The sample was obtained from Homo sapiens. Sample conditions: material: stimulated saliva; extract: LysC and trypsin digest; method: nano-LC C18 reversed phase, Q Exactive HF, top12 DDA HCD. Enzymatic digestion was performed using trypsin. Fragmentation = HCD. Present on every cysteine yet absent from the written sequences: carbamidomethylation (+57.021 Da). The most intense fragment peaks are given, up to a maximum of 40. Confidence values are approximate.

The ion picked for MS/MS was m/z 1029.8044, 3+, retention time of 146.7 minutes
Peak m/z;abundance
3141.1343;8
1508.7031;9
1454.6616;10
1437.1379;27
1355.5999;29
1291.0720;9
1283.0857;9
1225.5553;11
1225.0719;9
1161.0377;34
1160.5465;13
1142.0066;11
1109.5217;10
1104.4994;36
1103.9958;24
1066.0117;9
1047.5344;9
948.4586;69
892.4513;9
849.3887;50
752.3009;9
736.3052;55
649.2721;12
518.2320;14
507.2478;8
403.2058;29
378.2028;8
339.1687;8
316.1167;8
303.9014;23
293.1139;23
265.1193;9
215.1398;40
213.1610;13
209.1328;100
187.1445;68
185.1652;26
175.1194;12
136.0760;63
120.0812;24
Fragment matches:
- y(1)+ +R, 175.1194
- y(3)+ +NN, 403.2058
- y(4)+ +D, 518.2320
- y(5)+ +M, 649.2721
- y(6)+ +S, 736.3052
- y(7)+ +L, 849.3887
- y(8)+ +V, 948.4586
- y(9)+ +V, 1047.5344
- y(14)+, 1508.7031
- y(20)++, 1103.9958
- y(21)++ +L, 1160.5465
- y(22)++ +E, 1225.0719
- b(2)+ +TL, 215.1398
- b(3)+ +Y, 378.2028
- b(4)+ +E, 507.2478
- a(2)+, 187.1445
- int(VL-CO), 185.1652
- int(VL), 213.1610
- int(YE-CO), 265.1193
- int(YE), 293.1139
- imm(Y), 136.0760
- y(20)++ 13C, 1104.4994
Peptide candidates:
1) TLYEMELSQMQSHASDTSVVLSMDNNR picked at isotope +1: 60%
2) TLYEMELSQMQ[+0.9840]SHASDTSVVLSMDNNR: 15%
3) TLYEMELSQ[+0.9840]MQSHASDTSVVLSMDNNR: 15%
Protein: Keratin, type II cytoskeletal 2 oral (KRT76, Q01546); Residues: 320-346; Neutral mass: 3086.391 Da (M+1 peak)